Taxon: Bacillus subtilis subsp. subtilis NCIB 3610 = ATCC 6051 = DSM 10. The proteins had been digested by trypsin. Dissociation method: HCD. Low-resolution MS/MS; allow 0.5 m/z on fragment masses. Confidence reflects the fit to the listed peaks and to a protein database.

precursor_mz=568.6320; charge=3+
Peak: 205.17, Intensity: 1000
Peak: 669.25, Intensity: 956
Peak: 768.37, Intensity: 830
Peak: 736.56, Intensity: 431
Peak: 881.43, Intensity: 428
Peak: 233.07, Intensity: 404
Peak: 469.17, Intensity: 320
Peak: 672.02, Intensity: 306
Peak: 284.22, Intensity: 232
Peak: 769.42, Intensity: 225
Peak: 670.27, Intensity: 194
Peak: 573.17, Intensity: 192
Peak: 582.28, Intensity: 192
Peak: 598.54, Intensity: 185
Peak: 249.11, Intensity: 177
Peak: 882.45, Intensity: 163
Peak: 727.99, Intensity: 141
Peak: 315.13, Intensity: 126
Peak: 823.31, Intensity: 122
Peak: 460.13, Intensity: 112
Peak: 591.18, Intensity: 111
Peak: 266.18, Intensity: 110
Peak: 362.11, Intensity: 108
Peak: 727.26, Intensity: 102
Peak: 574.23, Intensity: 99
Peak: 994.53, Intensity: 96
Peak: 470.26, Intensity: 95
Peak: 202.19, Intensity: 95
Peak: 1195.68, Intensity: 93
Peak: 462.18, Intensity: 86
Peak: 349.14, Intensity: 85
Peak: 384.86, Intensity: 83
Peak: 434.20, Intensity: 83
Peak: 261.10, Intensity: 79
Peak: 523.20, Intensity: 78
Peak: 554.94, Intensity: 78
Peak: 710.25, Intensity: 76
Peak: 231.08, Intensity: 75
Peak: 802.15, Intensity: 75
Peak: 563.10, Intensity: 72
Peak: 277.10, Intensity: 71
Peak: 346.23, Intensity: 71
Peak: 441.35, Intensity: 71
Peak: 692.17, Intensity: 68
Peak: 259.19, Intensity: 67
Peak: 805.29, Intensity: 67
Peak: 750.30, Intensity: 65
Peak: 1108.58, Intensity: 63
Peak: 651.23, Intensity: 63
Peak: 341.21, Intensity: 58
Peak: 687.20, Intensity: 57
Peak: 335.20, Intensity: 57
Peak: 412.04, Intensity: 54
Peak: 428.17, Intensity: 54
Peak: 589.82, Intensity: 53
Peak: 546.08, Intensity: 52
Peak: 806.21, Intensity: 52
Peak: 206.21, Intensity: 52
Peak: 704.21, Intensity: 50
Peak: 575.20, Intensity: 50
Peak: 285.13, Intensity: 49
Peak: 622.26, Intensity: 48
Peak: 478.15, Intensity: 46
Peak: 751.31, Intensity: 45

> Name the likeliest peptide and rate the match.
TMEFSNLLVSLGQHK
Match probability: 0.99

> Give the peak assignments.
205.17 is a2, 669.25 is y6, 768.37 is y7, 736.56 is y13++, 881.43 is y8, 233.07 is b2, 469.17 is y4, 672.02 is y12++, 284.22 is y2, 769.42 is y7 isotope, 670.27 is y6 isotope, 582.28 is y5, 598.54 is y11++, 882.45 is y8 isotope, 823.31 is b7, 460.13 is b8-H2O++ or b8-NH3++, 266.18 is y2-H2O, 362.11 is b3, 994.53 is y9, 470.26 is y4 isotope, 1195.68 is y11, 384.86 is y7++, 554.94 is y10++, 710.25 is b6, 802.15 is y14++, 441.35 is y8++, 692.17 is b6-H2O, 805.29 is b7-H2O, 1108.58 is y10, 651.23 is y6-H2O, 335.20 is y6++

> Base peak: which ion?
m/z 205.17 = a2; the first 2 residues (TM), charge 1+, minus CO.

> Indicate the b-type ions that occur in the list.
b2, b3, b6 and b7.

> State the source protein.
L-cystine-binding protein TcyK (tcyK, O34852), residues 82 to 96.

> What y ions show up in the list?
y2, y4, y5, y6, y7, y8, y9, y10, y11, y12, y13 and y14.